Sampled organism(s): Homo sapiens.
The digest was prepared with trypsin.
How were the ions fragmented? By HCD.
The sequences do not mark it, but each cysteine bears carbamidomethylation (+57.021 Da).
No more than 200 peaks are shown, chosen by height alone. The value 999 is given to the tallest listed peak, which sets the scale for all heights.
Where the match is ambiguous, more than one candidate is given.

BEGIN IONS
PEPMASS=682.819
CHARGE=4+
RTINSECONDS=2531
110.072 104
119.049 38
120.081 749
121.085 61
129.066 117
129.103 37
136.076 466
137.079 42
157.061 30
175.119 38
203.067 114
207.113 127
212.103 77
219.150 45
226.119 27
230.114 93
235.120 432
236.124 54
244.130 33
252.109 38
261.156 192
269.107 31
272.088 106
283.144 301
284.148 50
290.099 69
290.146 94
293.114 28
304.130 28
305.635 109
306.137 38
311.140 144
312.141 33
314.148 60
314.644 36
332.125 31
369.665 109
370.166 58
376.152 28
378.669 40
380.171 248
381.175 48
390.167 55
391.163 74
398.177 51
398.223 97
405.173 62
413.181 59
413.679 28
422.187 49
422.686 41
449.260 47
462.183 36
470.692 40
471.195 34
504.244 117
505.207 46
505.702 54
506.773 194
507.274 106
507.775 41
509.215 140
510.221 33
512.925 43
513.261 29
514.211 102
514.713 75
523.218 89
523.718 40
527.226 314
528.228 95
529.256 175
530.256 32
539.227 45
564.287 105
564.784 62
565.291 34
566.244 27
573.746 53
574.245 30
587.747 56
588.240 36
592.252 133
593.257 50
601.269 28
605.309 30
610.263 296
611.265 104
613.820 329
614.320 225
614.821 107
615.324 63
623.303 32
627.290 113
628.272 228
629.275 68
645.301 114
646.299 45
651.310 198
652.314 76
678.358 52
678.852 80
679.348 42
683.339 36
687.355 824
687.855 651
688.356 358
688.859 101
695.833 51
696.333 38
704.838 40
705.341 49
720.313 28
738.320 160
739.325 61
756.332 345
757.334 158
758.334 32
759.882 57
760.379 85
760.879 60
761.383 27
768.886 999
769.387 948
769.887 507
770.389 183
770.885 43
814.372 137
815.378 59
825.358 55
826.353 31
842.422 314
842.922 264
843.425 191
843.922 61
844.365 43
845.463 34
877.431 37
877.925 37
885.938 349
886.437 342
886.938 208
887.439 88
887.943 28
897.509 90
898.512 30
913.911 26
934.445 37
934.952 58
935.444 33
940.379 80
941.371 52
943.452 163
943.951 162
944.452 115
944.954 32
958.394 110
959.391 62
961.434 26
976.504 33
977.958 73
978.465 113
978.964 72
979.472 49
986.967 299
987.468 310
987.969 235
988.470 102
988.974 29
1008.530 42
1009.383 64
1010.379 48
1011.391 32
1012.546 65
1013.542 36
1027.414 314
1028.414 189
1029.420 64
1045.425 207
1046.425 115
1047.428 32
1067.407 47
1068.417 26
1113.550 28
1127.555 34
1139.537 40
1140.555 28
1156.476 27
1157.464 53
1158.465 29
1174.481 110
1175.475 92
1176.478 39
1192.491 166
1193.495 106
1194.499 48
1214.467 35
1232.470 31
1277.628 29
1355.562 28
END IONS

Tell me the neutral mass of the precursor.
Take the m/z, subtract 1.00728, multiply what remains by 4, and you get 2727.247 Da.

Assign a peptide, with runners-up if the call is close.
HPYETQSDSFYFVDDRLVMHNK (0.99)

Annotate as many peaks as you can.
  110.072 imm. H
  120.081 imm. F
  121.085 imm. F M+1
  129.103 y1-H2O
  136.076 imm. Y
  137.079 imm. Y M+1
  203.067 int(SD)
  212.103 int(TQ-H2O)
  230.114 int(TQ)
  235.120 b2
  236.124 b2 M+1
  244.130 y2-NH3
  252.109 int(HN)
  261.156 y2
  269.107 int(MH)
  272.088 int(SDS-H2O)
  283.144 int(FY-CO)
  284.148 int(FY-CO) M+1
  290.099 int(SDS)
  293.114 int(YE)
  305.635 b5-H2O^2
  306.137 b5-H2O^2 M+1
  311.140 int(FY)
  312.141 int(FY) M+1
  314.644 b5^2
  369.665 b6-H2O^2
  370.166 b6-H2O^2 M+1
  378.669 b6^2
  380.171 b3-H2O
  381.175 b3-H2O M+1
  390.167 int(PYE)
  413.181 b7-H2O^2
  413.679 b7-H2O^2 M+1
  422.187 b7^2
  422.686 b7^2 M+1
  449.260 y7^2
  470.692 b8-H2O^2
  471.195 b8-H2O^2 M+1
  506.773 y8^2
  507.274 y8^2 M+1
  507.775 y8^2 M+2
  509.215 b4-H2O
  510.221 b4-H2O M+1
  512.925 y12^3
  513.261 y12^3 M+1
  514.211 b9-H2O^2
  514.713 b9-H2O^2 M+1
  523.218 b9^2
  523.718 b9^2 M+1
  527.226 b4
  528.228 b4 M+1
  529.256 y4
  530.256 y4 M+1
  564.287 y9^2
  564.784 y9^2 M+1
  565.291 y9^2 M+2
  587.747 b10-H2O^2
  588.240 b10-NH3^2
  605.309 y10-NH3^2
  610.263 b5-H2O
  611.265 b5-H2O M+1
  613.820 y10^2
  614.320 y10^2 M+1
  614.821 y10^2 M+2
  615.324 y10^2 M+3
  628.272 b5
  629.275 b5 M+1
  687.355 y11^2
  687.855 y11^2 M+1
  688.356 y11^2 M+2
  688.859 y11^2 M+3
  738.320 b6-H2O
  739.325 b6-H2O M+1
  756.332 b6
  757.334 b6 M+1
  758.334 b6 M+2
  759.882 y12-H2O^2
  760.379 y12-NH3^2
  760.879 y12-NH3^2 M+1
  761.383 y12-NH3^2 M+2
  768.886 y12^2
  769.387 y12^2 M+1
  769.887 y12^2 M+2
  770.389 y12^2 M+3
  825.358 b7-H2O
  842.422 y13^2
  842.922 y13^2 M+1
  843.425 y13^2 M+2
  843.922 y13^2 M+3
  877.431 y14-NH3^2
  877.925 y14-NH3^2 M+1
  885.938 y14^2
  886.437 y14^2 M+1
  886.938 y14^2 M+2
  887.439 y14^2 M+3
  897.509 y7
  898.512 y7 M+1
  934.445 y15-H2O^2
  934.952 y15-H2O^2 M+1
  940.379 b8-H2O
  943.452 y15^2
  943.951 y15^2 M+1
  944.452 y15^2 M+2
  944.954 y15^2 M+3
  958.394 b8
  959.391 b8 M+1
  977.958 y16-H2O^2
  978.465 y16-H2O^2 M+1
  978.964 y16-H2O^2 M+2
  979.472 y16-H2O^2 M+3
  986.967 y16^2
  987.468 y16^2 M+1
  987.969 y16^2 M+2
  988.470 y16^2 M+3
  1012.546 y8
  1013.542 y8 M+1
  1027.414 b9-H2O
  1028.414 b9-H2O M+1
  1029.420 b9-H2O M+2
  1045.425 b9
  1046.425 b9 M+1
  1047.428 b9 M+2
  1127.555 y9
  1174.481 b10-H2O
  1175.475 b10-H2O M+1
  1176.478 b10-H2O M+2
  1192.491 b10
  1193.495 b10 M+1
  1194.499 b10 M+2
  1355.562 b11

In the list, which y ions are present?
y2, y4, y7, y8, y9, y10, y11, y12, y13, y14, y15 and y16.

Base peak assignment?
The peak at m/z 768.886 belongs to y12^2, i.e. the last 12 residues (YFVDDRLVMHNK), charge 2+.

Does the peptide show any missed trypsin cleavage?
Yes; the enzyme missed 1, after R16.